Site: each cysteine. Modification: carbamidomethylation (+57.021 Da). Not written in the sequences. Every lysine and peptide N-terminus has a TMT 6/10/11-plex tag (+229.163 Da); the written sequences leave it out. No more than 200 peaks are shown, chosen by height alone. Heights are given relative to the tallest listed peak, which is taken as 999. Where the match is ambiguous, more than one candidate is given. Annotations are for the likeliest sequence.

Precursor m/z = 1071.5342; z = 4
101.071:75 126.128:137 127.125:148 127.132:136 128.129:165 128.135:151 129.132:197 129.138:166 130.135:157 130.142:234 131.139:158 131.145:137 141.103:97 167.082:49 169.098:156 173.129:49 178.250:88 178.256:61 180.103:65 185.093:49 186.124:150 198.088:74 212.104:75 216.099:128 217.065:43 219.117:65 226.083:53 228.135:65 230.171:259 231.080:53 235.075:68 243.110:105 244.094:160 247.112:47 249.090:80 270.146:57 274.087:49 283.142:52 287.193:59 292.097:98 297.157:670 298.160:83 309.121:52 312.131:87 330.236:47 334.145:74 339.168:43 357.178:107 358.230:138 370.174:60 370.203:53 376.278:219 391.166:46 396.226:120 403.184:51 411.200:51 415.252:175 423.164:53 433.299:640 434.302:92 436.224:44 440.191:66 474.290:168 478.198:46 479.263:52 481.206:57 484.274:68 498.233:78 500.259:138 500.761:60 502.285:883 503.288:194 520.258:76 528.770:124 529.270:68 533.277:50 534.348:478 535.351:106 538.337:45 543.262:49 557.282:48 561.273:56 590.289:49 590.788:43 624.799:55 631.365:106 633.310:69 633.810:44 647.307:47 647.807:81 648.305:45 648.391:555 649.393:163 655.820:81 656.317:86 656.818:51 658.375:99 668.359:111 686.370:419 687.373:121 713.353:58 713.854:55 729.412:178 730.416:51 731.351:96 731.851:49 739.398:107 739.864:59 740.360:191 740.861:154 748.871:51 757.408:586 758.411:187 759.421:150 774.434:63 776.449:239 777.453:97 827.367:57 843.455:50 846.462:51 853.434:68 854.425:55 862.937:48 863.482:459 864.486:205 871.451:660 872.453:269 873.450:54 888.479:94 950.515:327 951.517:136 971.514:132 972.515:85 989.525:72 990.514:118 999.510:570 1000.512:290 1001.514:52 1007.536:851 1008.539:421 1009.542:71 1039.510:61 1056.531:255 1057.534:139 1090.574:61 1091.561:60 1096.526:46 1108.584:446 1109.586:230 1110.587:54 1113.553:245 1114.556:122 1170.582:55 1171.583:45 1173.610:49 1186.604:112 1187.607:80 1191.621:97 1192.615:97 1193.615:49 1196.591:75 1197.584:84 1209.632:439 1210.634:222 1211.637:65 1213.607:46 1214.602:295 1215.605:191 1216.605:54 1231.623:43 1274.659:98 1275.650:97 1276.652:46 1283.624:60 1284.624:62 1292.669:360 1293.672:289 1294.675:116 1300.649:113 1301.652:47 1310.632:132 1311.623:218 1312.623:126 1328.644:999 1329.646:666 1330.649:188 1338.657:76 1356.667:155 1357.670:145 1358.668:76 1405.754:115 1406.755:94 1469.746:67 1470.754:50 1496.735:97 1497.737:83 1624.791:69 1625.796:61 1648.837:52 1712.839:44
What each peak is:
imm Q: 101.071
tag reporter: 126.128
tag reporter: 127.125
tag reporter: 127.132
tag reporter: 128.129
tag reporter: 128.135
tag reporter: 129.132
tag reporter: 129.138
tag reporter: 130.135
tag reporter: 130.142
tag reporter: 131.139
tag reporter: 131.145
internal-PA-CO: 141.103
internal-SP-H2O: 167.082
internal-PA: 169.098
internal-SP: 185.093
internal-TN-H2O: 198.088
internal-NP: 212.104
internal-TN: 216.099
internal-SM(ox)-H2O: 217.065
internal-M(ox)V-CO: 219.117
internal-QV: 228.135
whole tag: 230.171
internal-M(ox)T-H2O: 231.080
internal-SM(ox): 235.075
internal-NQ: 243.110
internal-DQ: 244.094
internal-M(ox)V: 247.112
internal-M(ox)T: 249.090
internal-GSM(ox)-H2O: 274.087
internal-NPA: 283.142
b1: 287.193
internal-GSM(ox): 292.097
internal-PAQ: 297.157
internal-PAQ 13C: 298.160
a2: 330.236
internal-SM(ox)V: 334.145
internal-IDQ: 357.178
b2: 358.230
internal-PSAN: 370.174
y1: 376.278
internal-GSM(ox)V: 391.166
internal-PAQV: 396.226
internal-SSID: 403.184
internal-NPAQ: 411.200
b3: 415.252
y2: 433.299
y2 13C: 434.302
a4: 474.290
b4-H2O: 484.274
internal-PSANQ: 498.233
b4: 502.285
b4 13C: 503.288
y3: 534.348
y3 13C: 535.351
y4-NH3: 631.365
y4: 648.391
y4 13C: 649.393
a6: 658.375
b6-H2O: 668.359
b6: 686.370
b6 13C: 687.373
a7: 729.412
a7 13C: 730.416
b7-H2O: 739.398
b7: 757.408
b7 13C: 758.411
y5: 776.449
y5 13C: 777.453
a8: 843.455
y6-NH3: 846.462
b8-H2O: 853.434
b8-NH3: 854.425
y6: 863.482
y6 13C: 864.486
b8: 871.451
b8 13C: 872.453
b8 13C2: 873.450
y7: 950.515
y7 13C: 951.517
a9: 971.514
a9 13C: 972.515
y8-H2O: 989.525
y8-NH3: 990.514
b9: 999.510
b9 13C: 1000.512
b9 13C2: 1001.514
y8: 1007.536
y8 13C: 1008.539
y8 13C2: 1009.542
b10-NH3: 1039.510
b10: 1056.531
b10 13C: 1057.534
y9-H2O: 1090.574
y9-NH3: 1091.561
b11-NH3: 1096.526
y9: 1108.584
y9 13C: 1109.586
y9 13C2: 1110.587
b11: 1113.553
b11 13C: 1114.556
a12: 1186.604
a12 13C: 1187.607
y10-H2O: 1191.621
y10-NH3: 1192.615
y10-NH3 13C: 1193.615
b12-H2O: 1196.591
b12-NH3: 1197.584
y10: 1209.632
y10 13C: 1210.634
y10 13C2: 1211.637
b12: 1214.602
b12 13C: 1215.605
b12 13C2: 1216.605
y11-CH4SO: 1292.669
y11-CH4SO 13C: 1293.672
y11-CH4SO 13C2: 1294.675
a13: 1300.649
a13 13C: 1301.652
b13-H2O: 1310.632
b13-NH3: 1311.623
b13-NH3 13C: 1312.623
b13: 1328.644
b13 13C: 1329.646
b13 13C2: 1330.649
y11-H2O: 1338.657
y11: 1356.667
y11 13C: 1357.670
y11 13C2: 1358.668
y12-CH4SO: 1405.754
y12-CH4SO 13C: 1406.755
y12: 1469.746
y12 13C: 1470.754
b15: 1496.735
b15 13C: 1497.737
b16: 1624.791
b16 13C: 1625.796
y14-CH4SO: 1648.837
y14: 1712.839
Assignment: GAGSPSANQGGTNPAQVGLGSM(ox)VSSIDQIM(ox)TTGSSQNTGK
Conf.: high, 99%
Mods: oxidation on M22 and oxidation on M30; Elemental formula: C168[13C]8H294N50[15N]2O67S2; Precursor mass error: +5.4 ppm; Share of listed intensity explained: 85%; Cleavages seen: 27 of 39; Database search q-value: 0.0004; Protein: Flagellar hook protein FlgE (Dhaf_4124, B8FTP1); Position in protein: 51-90; Protein's organism: Desulfitobacterium hafniense; Order not shown by the fragments: P5-S6, P14-A15, V17-I26, D27-Q28

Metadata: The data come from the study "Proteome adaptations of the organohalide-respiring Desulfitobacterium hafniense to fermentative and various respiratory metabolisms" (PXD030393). Source species: Desulfitobacterium hafniense DCB-2. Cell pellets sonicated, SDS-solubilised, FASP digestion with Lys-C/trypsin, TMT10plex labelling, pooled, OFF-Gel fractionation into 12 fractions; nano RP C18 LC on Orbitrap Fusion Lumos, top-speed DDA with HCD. The sample: strain: DCB-2; material: cells; extract: OFF-Gel peptide fraction; fraction: 04. Proteolysis: trypsin. Mass spectrometer Orbitrap Fusion Lumos, fragmentation HCD.